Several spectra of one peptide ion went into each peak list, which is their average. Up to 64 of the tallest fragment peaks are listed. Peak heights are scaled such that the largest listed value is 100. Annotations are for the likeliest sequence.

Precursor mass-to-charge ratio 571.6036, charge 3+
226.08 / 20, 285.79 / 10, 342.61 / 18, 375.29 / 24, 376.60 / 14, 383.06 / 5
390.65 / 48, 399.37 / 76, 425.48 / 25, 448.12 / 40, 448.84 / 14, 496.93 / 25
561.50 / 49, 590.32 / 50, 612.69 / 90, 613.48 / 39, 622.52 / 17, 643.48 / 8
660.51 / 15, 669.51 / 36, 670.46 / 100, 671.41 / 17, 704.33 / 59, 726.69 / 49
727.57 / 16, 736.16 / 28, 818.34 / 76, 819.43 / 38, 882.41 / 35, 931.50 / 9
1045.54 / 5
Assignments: 590.32: y5; 704.33: y6; 818.34: y7; 931.50: y8; 1045.54: y9; 448.12: b7++; 375.29: b9+++; 612.69: b10++; 670.46: b11++; 726.69: b12++; 226.08: b2-H3PO4; 285.79: b5-H3PO4++; 399.37: b7-H3PO4++; 383.06: a3; 342.61: b6-H3PO4++ or b9-H3PO4+++; 819.43: y7 13C
Match: S[Phospho]RSKENINNTDINK
Certainty: 65%
Alternatives: SRS[Phospho]KENINNTDINK (prob. 35%)

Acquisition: Organism(s): Plasmodium falciparum. Fragmentation was done with CID. Expect fragment mass errors of up to 0.5 m/z.